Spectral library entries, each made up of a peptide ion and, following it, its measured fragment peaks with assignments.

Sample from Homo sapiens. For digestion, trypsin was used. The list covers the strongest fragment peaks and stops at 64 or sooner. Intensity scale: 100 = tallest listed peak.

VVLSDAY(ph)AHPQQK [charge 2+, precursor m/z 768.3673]
'212.113' '25', '275.167' '11' (y2), '277.173' '16', '294.222' '16' (b3-H2O), '312.228' '15' (b3)
'354.178' '12' (int(PQQ)), '388.208' '15', '399.259' '16' (b4), '430.098' '23' (int(DAY(ph))), '458.261' '18'
'465.245' '14', '476.208' '15' (y7²⁺), '500.276' '18', '500.285' '13' (y4), '500.298' '18'
'500.312' '29', '500.338' '11', '501.288' '28', '502.284' '9', '525.268' '14'
'569.238' '13' (y9²⁺), '585.226' '8', '585.321' '14' (b6), '585.343' '9', '609.730' '14'
'612.754' '19' (y10²⁺), '612.762' '19', '612.796' '21', '613.255' '74', '613.272' '14'
'619.327' '11', '630.217' '14', '637.343' '17' (y5), '637.393' '11', '638.338' '13'
'660.288' '13' (y11-H2O²⁺), '660.786' '44' (y11-NH3²⁺), '669.299' '100' (y11²⁺), '698.237' '17', '718.825' '13' (y12²⁺)
'719.877' '15', '727.244' '9', '751.859' '12', '757.324' '12', '759.382' '11'
'760.351' '18', '766.295' '11', '881.394' '11' (b8-H2O), '882.443' '13', '933.393' '8'
'966.378' '12', '1008.451' '16', '1022.446' '18' (y8), '1023.528' '9', '1037.455' '8'
'1038.450' '9', '1039.500' '8', '1137.474' '23' (y9), '1146.482' '9', '1191.468' '10'
'1207.507' '11', '1224.500' '47' (y10), '1337.576' '18' (y11), '1338.558' '13'
Chance of being right: 99%